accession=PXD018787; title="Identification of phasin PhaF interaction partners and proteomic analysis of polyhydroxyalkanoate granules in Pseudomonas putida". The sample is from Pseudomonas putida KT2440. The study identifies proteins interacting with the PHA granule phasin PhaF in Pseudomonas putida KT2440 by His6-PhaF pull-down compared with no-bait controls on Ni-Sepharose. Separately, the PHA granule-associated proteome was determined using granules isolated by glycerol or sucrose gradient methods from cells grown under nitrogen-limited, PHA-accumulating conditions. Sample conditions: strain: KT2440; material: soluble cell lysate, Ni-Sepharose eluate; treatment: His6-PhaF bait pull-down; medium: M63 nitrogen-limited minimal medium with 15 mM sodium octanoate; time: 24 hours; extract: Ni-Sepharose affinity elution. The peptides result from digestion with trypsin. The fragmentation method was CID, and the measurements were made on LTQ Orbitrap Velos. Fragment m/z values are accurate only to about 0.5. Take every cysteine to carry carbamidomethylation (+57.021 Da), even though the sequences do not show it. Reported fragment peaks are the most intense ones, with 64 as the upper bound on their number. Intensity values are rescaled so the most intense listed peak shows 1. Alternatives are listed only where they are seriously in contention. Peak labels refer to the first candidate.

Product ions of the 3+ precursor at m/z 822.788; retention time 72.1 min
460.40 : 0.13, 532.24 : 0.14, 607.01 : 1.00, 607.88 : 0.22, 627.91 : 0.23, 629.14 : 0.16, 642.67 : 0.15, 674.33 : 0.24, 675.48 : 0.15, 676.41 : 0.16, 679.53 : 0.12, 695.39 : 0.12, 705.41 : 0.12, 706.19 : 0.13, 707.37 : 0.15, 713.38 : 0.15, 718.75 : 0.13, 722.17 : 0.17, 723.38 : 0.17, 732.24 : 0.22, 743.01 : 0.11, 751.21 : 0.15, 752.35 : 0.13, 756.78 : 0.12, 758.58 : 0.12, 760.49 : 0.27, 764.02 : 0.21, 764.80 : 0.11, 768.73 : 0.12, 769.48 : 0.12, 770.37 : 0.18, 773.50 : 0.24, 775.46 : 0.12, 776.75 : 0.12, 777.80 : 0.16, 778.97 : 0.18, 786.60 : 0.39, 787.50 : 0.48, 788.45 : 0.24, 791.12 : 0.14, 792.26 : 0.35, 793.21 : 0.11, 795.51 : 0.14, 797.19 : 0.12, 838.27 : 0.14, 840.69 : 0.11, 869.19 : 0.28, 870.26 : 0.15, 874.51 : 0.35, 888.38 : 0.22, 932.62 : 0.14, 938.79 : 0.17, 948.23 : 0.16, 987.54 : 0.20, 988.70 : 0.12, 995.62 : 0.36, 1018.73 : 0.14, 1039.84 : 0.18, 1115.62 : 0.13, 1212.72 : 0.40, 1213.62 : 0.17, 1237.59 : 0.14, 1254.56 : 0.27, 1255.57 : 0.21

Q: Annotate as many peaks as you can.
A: 674.33 [y6], 773.50 [y7 +V], 874.51 [y8 +T], 987.54 [y9 +L], 1115.62 [y10 +Q], 1212.72 [y11 +P], 607.01 [y11^2], 869.19 [y17^2], 1018.73 [y20^2 +TPT], 532.24 [b5], 1254.56 [b13], 627.91 [b13^2], 676.41 [b14^2 +P], 988.70 [y9+i], 1213.62 [y11+i], 1255.57 [b13+i]

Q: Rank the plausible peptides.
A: {"LLGFTPTPNAGNAPQLTVTLAELK": "near certain, 99%"}

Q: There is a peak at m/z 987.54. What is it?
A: For m/z 987.54, the assignment is y9: the last 9 residues (LTVTLAELK), charge 1+.

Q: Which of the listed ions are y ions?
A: y6, y7, y8, y9, y10, y11, y17 and y20.